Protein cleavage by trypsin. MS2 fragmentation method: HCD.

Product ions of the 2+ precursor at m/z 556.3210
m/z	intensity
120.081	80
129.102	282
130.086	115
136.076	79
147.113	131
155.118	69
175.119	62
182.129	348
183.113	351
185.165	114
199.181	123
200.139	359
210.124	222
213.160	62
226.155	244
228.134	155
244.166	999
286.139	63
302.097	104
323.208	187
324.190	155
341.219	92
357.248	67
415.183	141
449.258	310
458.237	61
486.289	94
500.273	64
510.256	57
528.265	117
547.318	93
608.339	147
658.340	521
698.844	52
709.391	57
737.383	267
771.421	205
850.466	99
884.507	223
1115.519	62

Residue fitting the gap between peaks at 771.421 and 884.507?
The residue matching the gap of 113.086 is leucine or isoleucine (L/I), residue mass 113.084.

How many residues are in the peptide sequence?
Its length is 10 residues.

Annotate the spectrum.
- y1-H2O+, 129.102
- y1-NH3+, 130.086
- y1+, 147.113
- int(VL-CO), 185.165
- a2+, 200.139
- b2-H2O+, 210.124
- int(VL), 213.160
- y2-H2O+, 226.155
- b2+, 228.134
- y2+, 244.166
- int(LGD), 286.139
- int(GDQ(+0.98)), 302.097
- b3-H2O+, 323.208
- b3-NH3+, 324.190
- b3+, 341.219
- y3+, 357.248
- int(LGDQ(+0.98)), 415.183
- y4+, 486.289
- precursor-H2O++, 547.318
- b6-H2O+, 608.339
- y6+, 658.340
- b7-H2O+, 737.383
- y7+, 771.421
- b8-H2O+, 850.466
- y8+, 884.507

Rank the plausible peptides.
#1 QVLLGDQ(+0.98)IPK - confident

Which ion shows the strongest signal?
The ion at m/z 244.166 is y2+, corresponding to the last 2 residues (PK), charge 1+.